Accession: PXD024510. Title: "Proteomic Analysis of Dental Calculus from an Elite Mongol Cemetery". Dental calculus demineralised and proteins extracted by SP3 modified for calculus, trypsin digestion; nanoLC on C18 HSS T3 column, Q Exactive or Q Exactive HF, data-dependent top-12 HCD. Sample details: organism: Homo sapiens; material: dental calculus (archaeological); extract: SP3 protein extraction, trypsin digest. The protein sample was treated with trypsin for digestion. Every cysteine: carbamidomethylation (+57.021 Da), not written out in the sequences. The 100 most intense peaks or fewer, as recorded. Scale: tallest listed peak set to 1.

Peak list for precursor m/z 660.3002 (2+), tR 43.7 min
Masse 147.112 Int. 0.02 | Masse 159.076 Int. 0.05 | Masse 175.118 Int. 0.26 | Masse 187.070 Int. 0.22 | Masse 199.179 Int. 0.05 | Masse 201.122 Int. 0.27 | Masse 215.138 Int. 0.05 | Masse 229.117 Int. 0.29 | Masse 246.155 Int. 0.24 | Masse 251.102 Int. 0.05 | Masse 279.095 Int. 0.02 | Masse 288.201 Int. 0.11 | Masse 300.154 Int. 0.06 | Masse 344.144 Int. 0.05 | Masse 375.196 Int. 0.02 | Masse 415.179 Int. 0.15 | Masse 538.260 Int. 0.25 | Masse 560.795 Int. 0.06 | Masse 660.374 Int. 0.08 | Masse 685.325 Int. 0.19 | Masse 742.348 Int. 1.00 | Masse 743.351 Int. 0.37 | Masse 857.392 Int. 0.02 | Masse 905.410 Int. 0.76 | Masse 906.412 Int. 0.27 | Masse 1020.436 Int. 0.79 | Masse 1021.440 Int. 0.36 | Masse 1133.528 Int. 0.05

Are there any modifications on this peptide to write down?
No reportable modification.

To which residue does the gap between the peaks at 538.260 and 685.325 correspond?
The gap amounts to 147.065; the matching residue is phenylalanine (F) at residue mass 147.068.

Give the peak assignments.
175.118: y1 +R; 246.155: y2 +A; 375.196: y3 +E; 538.260: y4 +Y; 685.325: y5 +F; 742.348: y6 +G; 905.410: y7 +Y; 1020.436: y8 +D; 1133.528: y9 +I; 187.070: b2 +AD; 300.154: b3 +I; 415.179: b4 +D; 159.076: a2; 201.122: internal-DI-CO; 229.117: internal-DI; 251.102: internal-DY-CO; 279.095: internal-DY; 344.144: internal-DID; 743.351: y6 13C; 906.412: y7 13C; 1021.440: y8 13C

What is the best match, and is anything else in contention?
ADIDYGFYEAR
Assignment confidence: 99%

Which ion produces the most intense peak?
The signal at m/z 742.348 is annotated y6: the last 6 residues (GFYEAR), charge 1+.

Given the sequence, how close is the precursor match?
We calculate m/z 660.2988, so the error is +2.2 ppm.